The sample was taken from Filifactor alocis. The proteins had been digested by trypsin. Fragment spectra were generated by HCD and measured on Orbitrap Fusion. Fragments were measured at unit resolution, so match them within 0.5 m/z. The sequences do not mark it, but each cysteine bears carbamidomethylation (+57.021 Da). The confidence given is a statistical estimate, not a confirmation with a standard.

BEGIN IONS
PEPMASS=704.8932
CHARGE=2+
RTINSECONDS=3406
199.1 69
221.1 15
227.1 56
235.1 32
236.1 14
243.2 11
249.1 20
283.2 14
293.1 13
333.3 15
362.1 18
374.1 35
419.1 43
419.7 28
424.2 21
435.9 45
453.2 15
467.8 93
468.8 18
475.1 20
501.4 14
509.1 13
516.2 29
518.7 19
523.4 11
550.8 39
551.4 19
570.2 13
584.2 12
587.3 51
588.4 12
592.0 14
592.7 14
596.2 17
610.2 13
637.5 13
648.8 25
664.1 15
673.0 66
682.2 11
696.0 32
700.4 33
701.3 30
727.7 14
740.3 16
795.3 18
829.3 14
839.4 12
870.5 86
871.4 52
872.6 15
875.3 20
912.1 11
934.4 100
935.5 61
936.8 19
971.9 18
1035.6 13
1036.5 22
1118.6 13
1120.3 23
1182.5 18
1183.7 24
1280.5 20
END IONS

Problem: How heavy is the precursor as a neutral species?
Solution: First m/z − 1.00728, then × 2: 1407.772 Da.

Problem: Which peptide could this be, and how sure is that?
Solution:
1) IIFTPHLAPM(ox)PR (secure)

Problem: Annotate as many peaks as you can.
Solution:
a2: 199.1
b2: 227.1
b3: 374.1
y3: 419.1
y8(2+): 467.8
b4: 475.1
y4: 516.2
y5-17: 570.2
y5: 587.3
y5 isotope: 588.4
y10(2+): 592.0
prec-18(2+): 696.0
y6: 700.4
b8-18: 875.3
y8: 934.4
y8 isotope: 935.5
y9: 1035.6
y10: 1182.5

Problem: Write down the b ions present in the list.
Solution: b2, b3 and b4.

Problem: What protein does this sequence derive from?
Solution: N-acetyl-gamma-glutamyl-phosphate reductase (argC, D6GTX7), residues 232 to 243.

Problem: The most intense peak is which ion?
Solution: m/z 934.4 is due to y8, that is, the last 8 residues (PHLAPMPR), charge 1+.

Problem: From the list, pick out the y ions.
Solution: y3, y4, y5, y6, y8, y9 and y10.